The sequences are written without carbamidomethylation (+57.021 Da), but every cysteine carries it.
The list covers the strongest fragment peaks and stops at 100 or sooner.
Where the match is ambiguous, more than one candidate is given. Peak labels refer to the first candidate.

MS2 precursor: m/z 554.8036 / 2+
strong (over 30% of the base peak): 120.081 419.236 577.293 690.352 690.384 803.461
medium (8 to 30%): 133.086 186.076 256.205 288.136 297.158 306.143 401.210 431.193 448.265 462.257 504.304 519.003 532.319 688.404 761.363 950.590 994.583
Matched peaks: 577.293 (y5); 690.384 (y6 +L); 803.461 (y7 +I); 306.143 (b3 +ASF); 419.236 (b4 +I); 532.319 (b5 +L); 288.136 (b3-H2O); 431.193 (LGEM internal); 120.081 (imm(F))
Peptide call: ASFILGEMLK
Estimated probability: 90%
Modified residues: none
Elemental formula: C51H85N11O14S
Calculated mass: 1107.5998 Da
Precursor mass error: -6.5 ppm
Bonds covered: 3 of 9
Measured neutral mass: 1107.593 Da
Residues whose order the peaks leave open: A1-F3, G6-K10

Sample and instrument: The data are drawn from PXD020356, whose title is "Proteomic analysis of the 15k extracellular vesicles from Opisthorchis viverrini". organism=Opisthorchis viverrini. Conditions of this sample: material: extracellular vesicles pelleting at 15,000 g (microvesicles); extract: EV cargo (luminal) proteins. The digesting enzyme was trypsin. Note that the instrument was TripleTOF 6600.